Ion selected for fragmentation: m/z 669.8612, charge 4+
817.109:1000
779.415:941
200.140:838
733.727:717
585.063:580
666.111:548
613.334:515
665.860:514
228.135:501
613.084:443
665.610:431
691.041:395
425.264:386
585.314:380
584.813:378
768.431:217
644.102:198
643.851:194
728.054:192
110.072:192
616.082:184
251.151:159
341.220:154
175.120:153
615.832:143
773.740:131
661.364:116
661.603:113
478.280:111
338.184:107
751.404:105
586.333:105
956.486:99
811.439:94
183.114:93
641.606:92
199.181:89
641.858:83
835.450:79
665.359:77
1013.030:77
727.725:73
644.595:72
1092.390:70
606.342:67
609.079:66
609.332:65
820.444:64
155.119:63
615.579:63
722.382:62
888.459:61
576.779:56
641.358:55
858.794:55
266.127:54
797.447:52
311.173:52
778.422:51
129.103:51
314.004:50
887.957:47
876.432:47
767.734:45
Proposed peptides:
  NILHQGQEAILQRYRMKGDHLR | strong
Calculated monoisotopic mass: 2675.4191 Da | Mass error: -1.3 ppm | Explained intensity: 75% | Protein's organism: Homo sapiens | Precursor neutral mass: 2675.416 Da
What each peak is:
817.109:1000 y20 3+
779.415:941 y19 3+
200.140:838 a2
733.727:717 y18 3+
585.063:580 y19 4+ isotope
666.111:548 p-NH3 4+ 2nd isotope
613.334:515 y20 4+ isotope
665.860:514 p-NH3 4+ isotope
228.135:501 b2
613.084:443 y20 4+
665.610:431 p-NH3 4+
691.041:395 y17 3+
425.264:386 y3
585.314:380 y19 4+ 2nd isotope
584.813:378 y19 4+
768.431:217 none
644.102:198 none
643.851:194 none
728.054:192 none
110.072:192 imm H
616.082:184 none
251.151:159 int LH
341.220:154 b3
175.120:153 y1
615.832:143 none
773.740:131 none
661.364:116 none
661.603:113 none
478.280:111 b4
338.184:107 none
751.404:105 none
586.333:105 y14 3+
956.486:99 none
811.439:94 none
183.114:93 none
641.606:92 y21 4+ isotope
199.181:89 none
641.858:83 y21 4+ 2nd isotope
835.450:79 none
665.359:77 p-H2O 4+
1013.030:77 none
727.725:73 none
644.595:72 none
1092.390:70 none
606.342:67 b5
609.079:66 none
609.332:65 none
820.444:64 none
155.119:63 none
615.579:63 none
722.382:62 none
888.459:61 none
576.779:56 none
641.358:55 y21 4+
858.794:55 none
266.127:54 int HQ
797.447:52 none
311.173:52 none
778.422:51 y12-NH3 2+
129.103:51 none
314.004:50 none
887.957:47 none
876.432:47 none
767.734:45 none

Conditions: Sample from Homo sapiens. Enzymatic digestion was performed using trypsin. Method used for fragmentation: HCD.